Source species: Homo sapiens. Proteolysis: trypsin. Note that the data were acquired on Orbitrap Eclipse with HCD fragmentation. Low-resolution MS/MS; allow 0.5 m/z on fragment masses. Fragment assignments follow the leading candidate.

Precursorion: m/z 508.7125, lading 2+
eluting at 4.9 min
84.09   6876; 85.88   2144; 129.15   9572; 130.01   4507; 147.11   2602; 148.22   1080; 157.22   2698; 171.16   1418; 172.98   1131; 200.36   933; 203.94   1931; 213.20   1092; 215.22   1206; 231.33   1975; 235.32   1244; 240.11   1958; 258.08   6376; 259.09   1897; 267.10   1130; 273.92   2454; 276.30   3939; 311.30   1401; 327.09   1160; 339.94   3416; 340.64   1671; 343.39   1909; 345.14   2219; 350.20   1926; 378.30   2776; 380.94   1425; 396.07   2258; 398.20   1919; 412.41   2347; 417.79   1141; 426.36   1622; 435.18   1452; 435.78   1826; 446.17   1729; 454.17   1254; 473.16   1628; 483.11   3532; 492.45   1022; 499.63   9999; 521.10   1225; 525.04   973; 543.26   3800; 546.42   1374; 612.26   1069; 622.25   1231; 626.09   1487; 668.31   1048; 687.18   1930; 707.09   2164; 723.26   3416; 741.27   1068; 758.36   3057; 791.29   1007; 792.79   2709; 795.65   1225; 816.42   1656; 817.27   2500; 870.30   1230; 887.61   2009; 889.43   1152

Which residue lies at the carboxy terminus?
The residue is lysine (K).

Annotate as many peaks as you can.
147.11 = y(1) +K, 276.30 = y(2) +E, 311.30 = y(5)²⁺ +ETD, 758.36 = y(6) +H, 396.07 = b(3) +EEH, 525.04 = b(4) +E, 626.09 = b(5) +T, 741.27 = b(6) +D, 870.30 = b(7) +E, 129.15 = y(1)-H2O, 378.30 = b(3)-H2O, 723.26 = b(6)-H2O, 499.63 = precursor-H2O²⁺

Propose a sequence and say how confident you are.
#1 EEHETDEK: secure

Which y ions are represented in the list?
y1, y2, y5 and y6.

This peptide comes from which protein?
U2 snRNP-associated SURP motif-containing protein (U2SURP, O15042), residues 146 to 153.

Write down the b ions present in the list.
b3, b4, b5, b6 and b7.